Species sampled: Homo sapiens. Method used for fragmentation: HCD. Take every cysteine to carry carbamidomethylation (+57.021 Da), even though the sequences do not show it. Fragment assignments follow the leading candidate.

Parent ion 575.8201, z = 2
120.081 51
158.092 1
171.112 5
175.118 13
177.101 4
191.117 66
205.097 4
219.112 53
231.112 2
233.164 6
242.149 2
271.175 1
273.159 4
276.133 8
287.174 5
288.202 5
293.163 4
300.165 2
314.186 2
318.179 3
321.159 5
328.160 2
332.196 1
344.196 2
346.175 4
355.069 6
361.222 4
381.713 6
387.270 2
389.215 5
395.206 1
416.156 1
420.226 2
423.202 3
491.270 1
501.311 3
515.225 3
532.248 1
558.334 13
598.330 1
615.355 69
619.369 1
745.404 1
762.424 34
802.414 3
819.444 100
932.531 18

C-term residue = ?
Arginine (R).

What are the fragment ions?
175.12 (y1) | 288.20 (y2) | 387.27 (y3) | 501.31 (y4) | 558.33 (y5) | 615.36 (y6) | 762.42 (y7) | 381.71 (y7^2) | 819.44 (y8) | 932.53 (y9) | 219.11 (b2) | 332.20 (b3) | 389.22 (b4) | 158.09 (y1-NH3) | 271.18 (y2-NH3) | 598.33 (y6-NH3) | 802.41 (y8-NH3) | 314.19 (b3-H2O) | 191.12 (a2) | 361.22 (a4) | 171.11 (internal IG) | 177.10 (internal GF-CO) | 205.10 (internal GF) | 318.18 (internal FIG) | 328.16 (internal GGNV) | 120.08 (imm(F))

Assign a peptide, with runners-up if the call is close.
  AFIGFGGNVIR (99%)

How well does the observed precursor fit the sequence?
We calculate m/z 575.8220, so the error is -3.3 ppm.

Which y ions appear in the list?
y1, y2, y3, y4, y5, y6, y7, y8 and y9.